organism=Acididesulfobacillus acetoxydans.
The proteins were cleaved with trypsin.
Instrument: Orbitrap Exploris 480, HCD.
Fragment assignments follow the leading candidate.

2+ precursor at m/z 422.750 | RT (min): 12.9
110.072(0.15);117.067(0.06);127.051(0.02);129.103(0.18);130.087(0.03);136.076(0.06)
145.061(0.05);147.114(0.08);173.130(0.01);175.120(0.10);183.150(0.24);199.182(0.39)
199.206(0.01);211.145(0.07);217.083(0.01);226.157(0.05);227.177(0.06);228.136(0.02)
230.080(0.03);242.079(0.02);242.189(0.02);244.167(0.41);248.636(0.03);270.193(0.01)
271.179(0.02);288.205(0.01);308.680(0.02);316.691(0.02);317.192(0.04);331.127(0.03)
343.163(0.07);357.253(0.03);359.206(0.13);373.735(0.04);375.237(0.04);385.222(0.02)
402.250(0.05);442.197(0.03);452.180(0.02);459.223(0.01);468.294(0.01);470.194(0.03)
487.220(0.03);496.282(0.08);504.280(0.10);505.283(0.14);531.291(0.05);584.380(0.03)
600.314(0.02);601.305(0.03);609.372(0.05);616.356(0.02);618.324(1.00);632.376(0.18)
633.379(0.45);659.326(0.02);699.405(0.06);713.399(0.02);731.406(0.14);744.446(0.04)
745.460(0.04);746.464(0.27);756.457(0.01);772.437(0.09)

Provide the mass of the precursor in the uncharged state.
The neutral mass is 843.485 Da, from (m/z − 1.00728) × 2.

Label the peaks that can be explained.
175.120 → y1
288.205 → y2
402.250 → y3
531.291 → y4
618.324 → y5
731.406 → y6
227.177 → b2
270.193 → y2-H2O
271.179 → y2-NH3
385.222 → y3-NH3
600.314 → y5-H2O
601.305 → y5-NH3
713.399 → y6-H2O
199.182 → a2
331.127 → int SEN

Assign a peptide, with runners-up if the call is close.
LISENLR [99%]
Likely co-fragmented peptide: GSDNLIPK (2+, m/z 422.23): b2 145.061, y1 147.114, y2 244.167, y3 357.253, b5 487.220, y5 584.380, y6 699.405